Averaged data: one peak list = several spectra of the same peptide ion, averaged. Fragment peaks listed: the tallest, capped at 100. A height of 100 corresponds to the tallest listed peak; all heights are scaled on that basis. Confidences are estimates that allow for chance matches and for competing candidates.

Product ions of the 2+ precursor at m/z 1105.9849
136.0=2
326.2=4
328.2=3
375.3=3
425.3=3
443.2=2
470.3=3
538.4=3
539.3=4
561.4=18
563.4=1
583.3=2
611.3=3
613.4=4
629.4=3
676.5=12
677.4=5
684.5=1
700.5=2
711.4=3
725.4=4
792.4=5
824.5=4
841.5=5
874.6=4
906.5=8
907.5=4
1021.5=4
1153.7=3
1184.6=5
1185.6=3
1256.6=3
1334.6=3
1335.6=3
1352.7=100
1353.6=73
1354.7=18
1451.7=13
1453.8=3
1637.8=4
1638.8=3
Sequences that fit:
- LDGSNSWVPAYDDDDWSLR [firm]
Elemental formula: C97H135N25O35 | Calculated mass: 2209.9552 Da | Cleavages seen: 9 of 18 | Stretches of unproven order: L1-S6, P9-A10, S17-R19
Interpreted peaks: [(375.3, "y3 +SLR"), (561.4, "y4 +W"), (676.5, "y5 +D"), (906.5, "y7 +DD"), (1021.5, "y8 +D"), (1184.6, "y9 +Y"), (1352.7, "y11 +PA"), (1451.7, "y12 +V"), (1637.8, "y13 +W"), (1334.6, "y11-18"), (1335.6, "y11-17"), (470.3, "b5-17"), (841.5, "b8-18"), (136.0, "imm. Y"), (677.4, "y5 M+1"), (907.5, "y7 M+1"), (1185.6, "y9 M+1"), (1353.6, "y11 M+1"), (1638.8, "y13 M+1")]

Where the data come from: organism=Zea mays. Ions fragmented via HCD. MS2 resolution: low (0.5 m/z tolerance).